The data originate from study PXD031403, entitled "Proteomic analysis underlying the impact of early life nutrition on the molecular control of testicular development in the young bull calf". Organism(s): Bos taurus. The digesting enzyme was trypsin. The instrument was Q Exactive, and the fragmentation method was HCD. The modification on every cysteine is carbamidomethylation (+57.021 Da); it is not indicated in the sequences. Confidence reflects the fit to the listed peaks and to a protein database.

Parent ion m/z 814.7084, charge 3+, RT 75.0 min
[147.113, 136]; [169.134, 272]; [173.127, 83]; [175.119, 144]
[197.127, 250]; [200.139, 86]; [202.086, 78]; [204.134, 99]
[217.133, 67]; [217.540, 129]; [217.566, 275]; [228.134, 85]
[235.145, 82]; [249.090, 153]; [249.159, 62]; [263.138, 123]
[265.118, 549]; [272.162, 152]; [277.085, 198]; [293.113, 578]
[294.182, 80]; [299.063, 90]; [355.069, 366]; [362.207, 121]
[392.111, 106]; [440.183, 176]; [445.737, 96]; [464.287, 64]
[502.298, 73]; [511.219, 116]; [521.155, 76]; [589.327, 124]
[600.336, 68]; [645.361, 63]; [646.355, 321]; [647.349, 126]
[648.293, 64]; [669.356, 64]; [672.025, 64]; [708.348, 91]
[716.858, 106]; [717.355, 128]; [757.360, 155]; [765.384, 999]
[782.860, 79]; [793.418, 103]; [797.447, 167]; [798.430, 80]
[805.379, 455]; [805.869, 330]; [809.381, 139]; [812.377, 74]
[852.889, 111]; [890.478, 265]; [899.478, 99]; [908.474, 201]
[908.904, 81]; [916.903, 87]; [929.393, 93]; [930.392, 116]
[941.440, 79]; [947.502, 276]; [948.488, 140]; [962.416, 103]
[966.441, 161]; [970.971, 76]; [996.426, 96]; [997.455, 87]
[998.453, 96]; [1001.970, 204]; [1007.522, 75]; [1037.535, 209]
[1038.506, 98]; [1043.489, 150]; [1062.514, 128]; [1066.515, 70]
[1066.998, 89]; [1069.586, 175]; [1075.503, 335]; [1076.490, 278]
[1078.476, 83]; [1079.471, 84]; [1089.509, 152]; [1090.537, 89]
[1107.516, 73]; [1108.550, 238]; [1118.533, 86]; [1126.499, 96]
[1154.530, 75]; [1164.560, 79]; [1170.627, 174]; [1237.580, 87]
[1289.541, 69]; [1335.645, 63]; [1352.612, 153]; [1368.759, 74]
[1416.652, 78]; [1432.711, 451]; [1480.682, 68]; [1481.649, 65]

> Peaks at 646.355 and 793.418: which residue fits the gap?
The interval measures 147.063 and matches phenylalanine (F), residue mass 147.068.

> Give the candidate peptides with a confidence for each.
YEFAVQSHGVDM[Oxidation]DGPFGSVVER, probability 0.99

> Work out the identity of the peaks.
175.119: y1
502.298: y4
589.327: y5
646.355: y6
793.418: y7
890.478: y8
445.737: y8++
947.502: y9
1062.514: y10
1480.682: y14
809.381: y15++
852.889: y16++
916.903: y17++
966.441: y18++
1001.970: y19++
1075.503: y20++
293.113: b2
440.183: b3
511.219: b4
1118.533: b10
1066.515: y20-H2O++
1066.998: y20-NH3++
265.118: a2
1090.537: a10
Likely also present: M[Oxidation]EDEAESLEDLGFK, 2+, precursor 814.85. Ions: y1 147.113, b2 277.085, y2 294.182, b3 392.111, y4 464.287, b4 521.155, y8 908.474, y10 1108.550